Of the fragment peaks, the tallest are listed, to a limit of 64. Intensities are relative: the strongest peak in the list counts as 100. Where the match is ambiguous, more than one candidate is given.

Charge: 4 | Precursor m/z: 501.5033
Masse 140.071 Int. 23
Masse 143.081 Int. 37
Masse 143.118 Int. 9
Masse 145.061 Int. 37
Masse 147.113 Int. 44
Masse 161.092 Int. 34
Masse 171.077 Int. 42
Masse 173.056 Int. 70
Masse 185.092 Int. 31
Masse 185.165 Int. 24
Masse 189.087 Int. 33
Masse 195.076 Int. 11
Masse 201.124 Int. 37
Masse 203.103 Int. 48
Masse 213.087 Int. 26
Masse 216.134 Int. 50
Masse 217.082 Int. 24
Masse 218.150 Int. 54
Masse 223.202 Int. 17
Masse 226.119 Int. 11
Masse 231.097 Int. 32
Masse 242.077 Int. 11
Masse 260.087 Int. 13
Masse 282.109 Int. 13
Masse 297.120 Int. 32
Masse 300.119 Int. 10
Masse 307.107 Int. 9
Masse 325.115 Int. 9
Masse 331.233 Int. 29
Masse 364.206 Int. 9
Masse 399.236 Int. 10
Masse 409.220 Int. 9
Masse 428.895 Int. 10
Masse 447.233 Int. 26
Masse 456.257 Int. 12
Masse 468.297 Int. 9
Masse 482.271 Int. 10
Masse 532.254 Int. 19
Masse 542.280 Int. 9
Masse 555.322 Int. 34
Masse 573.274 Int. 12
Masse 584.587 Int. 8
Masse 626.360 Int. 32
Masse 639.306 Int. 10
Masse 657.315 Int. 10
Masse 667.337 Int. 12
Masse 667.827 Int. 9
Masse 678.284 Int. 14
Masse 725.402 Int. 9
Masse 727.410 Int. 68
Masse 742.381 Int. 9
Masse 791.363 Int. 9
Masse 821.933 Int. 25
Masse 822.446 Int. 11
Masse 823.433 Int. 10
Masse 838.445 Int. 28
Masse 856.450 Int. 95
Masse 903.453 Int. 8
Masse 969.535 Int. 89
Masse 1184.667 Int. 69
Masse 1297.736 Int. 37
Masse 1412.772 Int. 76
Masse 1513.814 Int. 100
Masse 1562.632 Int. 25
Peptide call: GDSTETDLSKIETASHIAK
Confidence: 0.99
Competing matches: nothing close
Molecular formula: C83H139N23O34
Theoretical neutral mass: 2001.9855 Da
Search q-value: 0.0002
Species: Verticillium dahliae
Neutral mass: 2001.984 Da
Order not fixed by the main ion series: G1-D2, S9-K10
Fragment ions: a2 = 145.061 | y1 = 147.113 | internal ST-CO = 161.092 | internal ST-H2O = 171.077 | b2 = 173.056 | internal ST = 189.087 | y2-NH3 = 201.124 | internal TE-CO = 203.103 | internal TE-H2O = 213.087 | internal SK = 216.134 | internal TD = 217.082 | y2 = 218.150 | internal TE = 231.097 | b3-H2O = 242.077 | b3 = 260.087 | y3 = 331.233 | y7^2 = 364.206 | internal ASHI = 409.220 | y4 = 468.297 | y5 = 555.322 | y6 = 626.360 | y7 = 727.410 | y15^2 = 821.933 | y8-H2O = 838.445 | y8 = 856.450 | y9 = 969.535 | y11 = 1184.667 | y12 = 1297.736 | y13 = 1412.772 | y14 = 1513.814

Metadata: Source organism: Verticillium dahliae JR2. Conditions of this sample: strain: JR2; material: mycelium; medium: simulated xylem medium; time: 2 days; extract: GFP pull-down eluate. Proteins were digested with trypsin. Acquisition instrument: Q Exactive HF. Multiply charged fragments may be listed at their singly charged m/z, since the data were charge-deconvoluted.